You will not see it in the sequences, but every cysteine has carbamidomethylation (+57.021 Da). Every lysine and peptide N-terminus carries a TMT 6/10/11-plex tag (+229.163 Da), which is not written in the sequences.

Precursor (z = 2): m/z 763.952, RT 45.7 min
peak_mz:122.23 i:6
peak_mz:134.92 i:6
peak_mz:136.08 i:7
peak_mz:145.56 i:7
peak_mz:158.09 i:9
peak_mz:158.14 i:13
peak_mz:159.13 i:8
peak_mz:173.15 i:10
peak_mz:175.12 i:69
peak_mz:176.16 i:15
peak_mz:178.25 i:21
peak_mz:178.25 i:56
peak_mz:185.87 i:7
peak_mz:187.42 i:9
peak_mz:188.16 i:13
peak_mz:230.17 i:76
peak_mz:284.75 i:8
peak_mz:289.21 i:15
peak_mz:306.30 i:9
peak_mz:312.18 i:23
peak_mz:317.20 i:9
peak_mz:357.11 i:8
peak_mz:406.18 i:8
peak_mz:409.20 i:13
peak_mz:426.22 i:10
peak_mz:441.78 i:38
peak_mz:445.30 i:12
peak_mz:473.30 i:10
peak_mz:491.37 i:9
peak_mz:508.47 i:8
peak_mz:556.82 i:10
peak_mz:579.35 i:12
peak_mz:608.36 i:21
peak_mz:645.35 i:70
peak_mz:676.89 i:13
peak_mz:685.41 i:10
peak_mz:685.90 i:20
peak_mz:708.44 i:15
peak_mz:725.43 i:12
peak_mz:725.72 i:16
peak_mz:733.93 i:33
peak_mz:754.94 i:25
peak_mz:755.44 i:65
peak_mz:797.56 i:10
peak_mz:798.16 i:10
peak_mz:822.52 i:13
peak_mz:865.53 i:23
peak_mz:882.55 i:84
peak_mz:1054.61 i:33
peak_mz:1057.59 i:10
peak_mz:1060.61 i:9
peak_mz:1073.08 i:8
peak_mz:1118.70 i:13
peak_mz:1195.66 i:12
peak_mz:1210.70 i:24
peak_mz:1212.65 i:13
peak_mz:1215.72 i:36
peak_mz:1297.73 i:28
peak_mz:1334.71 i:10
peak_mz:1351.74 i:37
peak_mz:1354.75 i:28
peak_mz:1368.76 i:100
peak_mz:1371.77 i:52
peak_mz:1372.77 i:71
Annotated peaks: 175.12: y1, 312.18: y2, 426.22: y3, 882.55: y5, 441.78: y5++, 1054.61: y7, 1210.70: y9, 317.20: b1, 473.30: b3, 645.35: b5, 1215.72: b8, 608.36: b8++, 676.89: b9++, 158.09: y1-NH3, 409.20: y3-NH3, 865.53: y5-NH3, 289.21: a1, 445.30: a3, 754.94: parent-H2O++, 755.44: parent-NH3++, 708.44: int KVNH, 230.17: cleaved tag
Ranking:
* SGVGDKVNHR: 0.99
Modified residues: only the fixed ones
Theoretical neutral mass: 1525.8731 Da
Species: Desulfitobacterium hafniense

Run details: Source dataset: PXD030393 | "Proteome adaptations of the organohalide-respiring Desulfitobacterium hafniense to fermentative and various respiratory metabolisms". Sample organism: Desulfitobacterium hafniense DCB-2. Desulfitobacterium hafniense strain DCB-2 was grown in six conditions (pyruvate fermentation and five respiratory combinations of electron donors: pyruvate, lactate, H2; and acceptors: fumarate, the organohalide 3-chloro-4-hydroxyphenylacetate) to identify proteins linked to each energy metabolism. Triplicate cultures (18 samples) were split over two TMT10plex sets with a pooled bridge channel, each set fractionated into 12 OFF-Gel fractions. Experimental condition: strain: DCB-2; material: cells; extract: OFF-Gel peptide fraction; fraction: 12. The proteins had been digested by trypsin. Acquired on Orbitrap Fusion Lumos with HCD.